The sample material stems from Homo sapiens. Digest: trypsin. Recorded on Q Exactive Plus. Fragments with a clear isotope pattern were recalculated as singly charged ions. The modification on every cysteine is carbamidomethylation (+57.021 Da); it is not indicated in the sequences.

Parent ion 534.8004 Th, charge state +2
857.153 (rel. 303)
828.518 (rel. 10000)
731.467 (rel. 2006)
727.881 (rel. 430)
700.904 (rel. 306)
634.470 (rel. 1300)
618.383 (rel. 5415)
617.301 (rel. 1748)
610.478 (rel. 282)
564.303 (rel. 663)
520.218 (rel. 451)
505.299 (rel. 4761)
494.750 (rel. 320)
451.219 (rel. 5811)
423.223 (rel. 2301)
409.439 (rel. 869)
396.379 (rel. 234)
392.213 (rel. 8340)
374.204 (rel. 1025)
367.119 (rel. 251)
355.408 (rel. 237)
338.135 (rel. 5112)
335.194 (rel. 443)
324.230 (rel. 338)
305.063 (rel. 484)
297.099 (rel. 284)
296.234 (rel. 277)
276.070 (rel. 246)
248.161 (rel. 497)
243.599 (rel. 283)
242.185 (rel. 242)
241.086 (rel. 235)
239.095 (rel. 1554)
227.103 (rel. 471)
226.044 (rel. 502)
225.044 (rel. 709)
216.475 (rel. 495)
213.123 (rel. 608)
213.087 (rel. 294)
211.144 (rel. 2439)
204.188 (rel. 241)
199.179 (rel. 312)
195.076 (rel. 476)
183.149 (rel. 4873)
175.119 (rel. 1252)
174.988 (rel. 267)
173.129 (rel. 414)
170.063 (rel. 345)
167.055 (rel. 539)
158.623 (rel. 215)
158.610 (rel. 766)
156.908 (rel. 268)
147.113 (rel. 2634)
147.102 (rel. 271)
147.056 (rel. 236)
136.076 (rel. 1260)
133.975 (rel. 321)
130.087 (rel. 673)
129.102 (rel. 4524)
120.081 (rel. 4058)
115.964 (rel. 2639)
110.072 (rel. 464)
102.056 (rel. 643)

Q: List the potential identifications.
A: [Gln->pyro-Glu]-QEPLLIGSTK
Confidence in the match: secure, 99%

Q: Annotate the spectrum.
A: y1+ at 147.113, y2+ at 248.161, y3+ at 335.194, y4+ at 392.213, y5+ at 505.299, y6+ at 618.383, y7+ at 731.467, y8+ at 828.518, b3+ at 338.135, b4+ at 451.219, b5+ at 564.303, y1-H2O+ at 129.102, y1-NH3+ at 130.087, y4-H2O+ at 374.204, a2+ at 213.087, a4+ at 423.223, int. PL-CO at 183.149, int. PL at 211.144, int. EP at 227.103, int. PLL at 324.230, Imm-E at 102.056

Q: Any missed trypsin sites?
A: Count: 0.

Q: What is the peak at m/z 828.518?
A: The peak at m/z 828.518 is y8+: the last 8 residues (PLLIGSTK), charge 1+.

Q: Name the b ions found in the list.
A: b3, b4 and b5.

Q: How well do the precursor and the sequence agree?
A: Error in ppm: 0.0 (calculated m/z 534.8004).